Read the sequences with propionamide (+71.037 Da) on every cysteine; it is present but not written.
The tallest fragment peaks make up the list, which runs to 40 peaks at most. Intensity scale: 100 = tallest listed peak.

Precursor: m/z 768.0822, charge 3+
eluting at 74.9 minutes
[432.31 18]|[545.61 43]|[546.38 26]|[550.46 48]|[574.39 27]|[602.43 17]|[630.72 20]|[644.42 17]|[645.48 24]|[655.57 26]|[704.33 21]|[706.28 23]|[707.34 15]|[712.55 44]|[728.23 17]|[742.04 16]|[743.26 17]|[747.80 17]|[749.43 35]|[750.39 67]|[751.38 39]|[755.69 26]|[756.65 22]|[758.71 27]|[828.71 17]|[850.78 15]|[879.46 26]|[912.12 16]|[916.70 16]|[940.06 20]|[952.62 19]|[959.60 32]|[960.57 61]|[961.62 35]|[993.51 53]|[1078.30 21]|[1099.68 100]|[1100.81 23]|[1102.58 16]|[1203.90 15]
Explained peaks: [(574.39, "y6"), (1099.68, "y11"), (550.46, "y11²⁺"), (655.57, "y13²⁺ +PL"), (712.55, "y14²⁺ +N"), (940.06, "y19²⁺"), (1078.30, "y21²⁺ +YI"), (879.46, "b8"), (993.51, "b9 +N"), (602.43, "b11²⁺ +PL"), (1100.81, "y11 13C")]
Peptide call: FYIDGGIINPLPTDVLVEAGAK
How sure: highly likely, 90%
Molecular formula: C107H168N24O32 | Error: -0.4 ppm | Explained intensity: 36% | Backbone bonds with an ion: 6 of 21 | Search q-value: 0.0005 | Neutral mass: 2301.225 Da

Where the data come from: Conditions of this sample: run type: fraction series; organism: Methanosaeta and Candidatus Velamenicoccus archaeovorus (enrichment culture); material: cells; medium: methanogenic medium with limonene as carbon source; fraction: gel slice 01. Enzyme: trypsin. Run on LTQ Orbitrap Velos, fragmented with CID. Fragment m/z values are accurate only to about 0.5.